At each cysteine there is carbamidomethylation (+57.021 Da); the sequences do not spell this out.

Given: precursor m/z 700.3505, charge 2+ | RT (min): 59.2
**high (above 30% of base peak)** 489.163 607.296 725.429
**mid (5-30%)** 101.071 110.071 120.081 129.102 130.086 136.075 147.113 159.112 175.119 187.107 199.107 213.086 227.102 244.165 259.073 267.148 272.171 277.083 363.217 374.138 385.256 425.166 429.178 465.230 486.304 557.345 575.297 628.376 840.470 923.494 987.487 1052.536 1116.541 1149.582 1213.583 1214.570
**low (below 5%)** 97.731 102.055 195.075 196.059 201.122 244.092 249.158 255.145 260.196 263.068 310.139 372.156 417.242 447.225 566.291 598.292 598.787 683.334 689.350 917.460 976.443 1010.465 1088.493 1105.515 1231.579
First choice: SVPEM(ox)DPAATIPR - 0.99
PTMs: oxidation on M5
Formula: C59H98N16O21S
Monoisotopic mass: 1398.6813 Da
Protein: TOM1-like protein 2 (Tom1l2, Q5SRX1)
Location: 168-180
Protein's organism: Mus musculus
Interpreted peaks:
- imm(E), 102.055
- a2+, 159.112
- y1+, 175.119
- b2+, 187.107
- internal PE-CO, 199.107
- internal DP, 213.086
- internal PE, 227.102
- y2-NH3+, 255.145
- internal EM(ox)-H2O, 259.073
- internal M(ox)D, 263.068
- y2+, 272.171
- internal EM(ox), 277.083
- y7++, 363.217
- internal PEM(ox), 374.138
- y3+, 385.256
- y4+, 486.304
- internal PEM(ox)D, 489.163
- y5+, 557.345
- y11-CH4SO++, 575.297
- y11-H2O++, 598.292
- y11-NH3++, 598.787
- y11++, 607.296
- y6+, 628.376
- y7+, 725.429
- y8+, 840.470
- y9-CH4SO+, 923.494
- y9+, 987.487
- y10-CH4SO+, 1052.536
- y10+, 1116.541
- y11-CH4SO+, 1149.582
- y11+, 1213.583

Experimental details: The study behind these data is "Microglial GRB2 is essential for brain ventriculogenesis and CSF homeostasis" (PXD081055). Sample organism: Mus musculus. Sample conditions: material: whole brain; genotype: microglia-specific Grb2 knockout (Cx3cr1-Cre Grb2 fl/fl); health: hydrocephalus. Digestion was done with trypsin. Fragmentation was carried out by HCD, with Q Exactive Plus as the instrument.